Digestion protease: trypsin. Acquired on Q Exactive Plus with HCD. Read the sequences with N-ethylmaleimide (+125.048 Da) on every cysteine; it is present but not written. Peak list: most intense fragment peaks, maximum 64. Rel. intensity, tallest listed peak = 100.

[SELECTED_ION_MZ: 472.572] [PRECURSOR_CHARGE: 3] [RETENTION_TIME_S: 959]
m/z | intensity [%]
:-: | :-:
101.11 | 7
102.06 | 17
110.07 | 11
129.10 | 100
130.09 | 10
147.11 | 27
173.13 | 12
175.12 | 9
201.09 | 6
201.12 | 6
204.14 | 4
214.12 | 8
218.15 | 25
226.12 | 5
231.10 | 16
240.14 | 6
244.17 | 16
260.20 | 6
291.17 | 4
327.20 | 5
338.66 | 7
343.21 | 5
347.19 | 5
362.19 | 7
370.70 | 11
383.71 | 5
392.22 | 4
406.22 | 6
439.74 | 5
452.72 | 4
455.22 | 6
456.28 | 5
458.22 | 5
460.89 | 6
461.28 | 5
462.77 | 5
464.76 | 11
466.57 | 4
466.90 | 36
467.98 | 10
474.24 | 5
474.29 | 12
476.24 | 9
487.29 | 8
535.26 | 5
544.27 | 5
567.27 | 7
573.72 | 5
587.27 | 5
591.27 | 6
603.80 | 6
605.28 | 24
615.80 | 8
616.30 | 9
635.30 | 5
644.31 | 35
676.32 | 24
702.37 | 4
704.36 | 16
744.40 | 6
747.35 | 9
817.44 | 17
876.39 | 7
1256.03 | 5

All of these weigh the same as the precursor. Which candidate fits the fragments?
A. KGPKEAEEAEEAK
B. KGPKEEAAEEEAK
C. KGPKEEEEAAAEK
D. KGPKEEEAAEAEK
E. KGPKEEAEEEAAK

Candidate B: KGPKEEAAEEEAK. Number of matched b and y ions: 13 for A, 16 for B, 9 for C, 10 for D and 11 for E.

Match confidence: very high
Assignments:
y1: 147.11
y2: 218.15
y3: 347.19
y4: 476.24
y5: 605.28
y6: 676.32
y6^2: 338.66
y7: 747.35
y8: 876.39
y10^2: 567.27
y11^2: 615.80
y12^2: 644.31
b7^2: 370.70
b8^2: 406.22
b10^2: 535.26
b12^2: 635.30
y1-H2O: 129.10
y1-NH3: 130.09
y2-NH3: 201.12
y4-H2O: 458.22
y5-H2O: 587.27
b7-NH3^2: 362.19
b11-NH3^2: 591.27
a1: 101.11
p-H2O^3: 466.57
p-NH3^3: 466.90
internal EA: 201.09
imm(E): 102.06
y11^2 isotope: 616.30